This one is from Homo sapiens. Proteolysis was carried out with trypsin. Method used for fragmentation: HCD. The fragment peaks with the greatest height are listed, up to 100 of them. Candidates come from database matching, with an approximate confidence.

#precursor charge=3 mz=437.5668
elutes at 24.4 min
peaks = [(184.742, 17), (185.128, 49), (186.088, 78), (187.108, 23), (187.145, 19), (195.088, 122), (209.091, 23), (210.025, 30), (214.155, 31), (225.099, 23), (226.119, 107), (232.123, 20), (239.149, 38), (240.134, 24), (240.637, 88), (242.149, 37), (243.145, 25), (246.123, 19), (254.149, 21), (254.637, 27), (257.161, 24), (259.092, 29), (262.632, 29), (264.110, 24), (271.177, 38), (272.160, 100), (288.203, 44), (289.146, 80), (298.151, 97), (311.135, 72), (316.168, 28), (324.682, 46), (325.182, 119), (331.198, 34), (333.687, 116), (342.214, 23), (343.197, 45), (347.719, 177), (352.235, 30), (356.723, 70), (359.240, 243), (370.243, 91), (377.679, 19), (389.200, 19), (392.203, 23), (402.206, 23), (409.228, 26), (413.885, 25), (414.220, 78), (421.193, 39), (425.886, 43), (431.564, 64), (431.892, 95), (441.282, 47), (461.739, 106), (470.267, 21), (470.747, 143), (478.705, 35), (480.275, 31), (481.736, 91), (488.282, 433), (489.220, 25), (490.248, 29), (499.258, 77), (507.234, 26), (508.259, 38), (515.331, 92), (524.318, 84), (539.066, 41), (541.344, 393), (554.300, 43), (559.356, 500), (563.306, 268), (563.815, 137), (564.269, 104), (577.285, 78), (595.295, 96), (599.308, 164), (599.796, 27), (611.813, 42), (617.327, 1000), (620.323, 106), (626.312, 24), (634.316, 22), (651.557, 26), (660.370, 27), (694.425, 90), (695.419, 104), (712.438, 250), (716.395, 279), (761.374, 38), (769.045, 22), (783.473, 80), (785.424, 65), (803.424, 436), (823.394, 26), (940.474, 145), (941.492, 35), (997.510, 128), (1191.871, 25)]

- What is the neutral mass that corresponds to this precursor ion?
  1309.679 Da, which is the difference m/z − 1.00728 multiplied by 3.

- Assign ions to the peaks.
  m/z 288.203: y2
m/z 359.240: y3
m/z 488.282: y4
m/z 617.327: y5
m/z 716.395: y6
m/z 803.424: y7
m/z 940.474: y8
m/z 470.747: y8(2+)
m/z 997.510: y9
m/z 499.258: y9(2+)
m/z 563.306: y10(2+)
m/z 620.323: y11(2+)
m/z 413.885: y11(3+)
m/z 186.088: b2
m/z 508.259: b5
m/z 254.637: b5(2+)
m/z 595.295: b6
m/z 298.151: b6(2+)
m/z 823.394: b8
m/z 271.177: y2-NH3
m/z 342.214: y3-NH3
m/z 470.267: y4-H2O
m/z 599.308: y5-H2O
m/z 785.424: y7-H2O
m/z 461.739: y8-H2O(2+)
m/z 554.300: y10-H2O(2+)
m/z 611.813: y11-NH3(2+)
m/z 490.248: b5-H2O
m/z 246.123: b5-NH3(2+)
m/z 577.285: b6-H2O
m/z 289.146: b6-H2O(2+)
m/z 431.564: prec-H2O(3+)
m/z 431.892: prec-NH3(3+)
m/z 185.128: int AL
m/z 187.108: int SV
m/z 195.088: int GH
m/z 225.099: int HS
m/z 243.145: int NK
m/z 259.092: int EE

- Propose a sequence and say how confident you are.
  ANKGHSVEEALR - near certain, 99%